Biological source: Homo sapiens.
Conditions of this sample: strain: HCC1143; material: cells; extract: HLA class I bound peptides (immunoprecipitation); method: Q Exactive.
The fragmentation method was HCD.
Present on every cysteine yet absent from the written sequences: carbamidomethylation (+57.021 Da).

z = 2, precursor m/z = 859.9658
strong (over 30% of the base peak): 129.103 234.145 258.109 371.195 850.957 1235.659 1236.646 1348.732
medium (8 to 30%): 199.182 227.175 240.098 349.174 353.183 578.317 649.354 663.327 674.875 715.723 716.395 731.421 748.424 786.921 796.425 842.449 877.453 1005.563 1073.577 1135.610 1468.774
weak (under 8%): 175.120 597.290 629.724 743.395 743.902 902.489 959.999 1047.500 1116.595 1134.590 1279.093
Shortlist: {"EQILTEKEVATKDSK": 0.99}
Mods: none
Chemical formula: C73H127N19O28
Error: +4.2 ppm
Protein: Protein AHNAK2 (AHNAK2, Q8IVF2)
Taxon: Homo sapiens
Observed mass: 1717.917 Da
Residues whose order the peaks leave open: E1-Q2, T11-K12
Peak assignments:
129.10: y1-H2O+
199.18: internal IL-CO
227.18: internal IL
234.15: y2+
240.10: b2-H2O+
258.11: b2+
349.17: y3+
353.18: b3-H2O+
371.20: b3+
578.32: y5+
649.35: y6+
674.88: y12++
731.42: y13++
743.40: b13++
743.90: b13++ M+1
748.42: y7+
786.92: b14++
842.45: b7+
850.96: prec-H2O++
877.45: y8+
1005.56: y9+
1116.60: y10-H2O+
1134.59: y10+
1235.66: y11+
1348.73: y12+
1468.77: b13-NH3+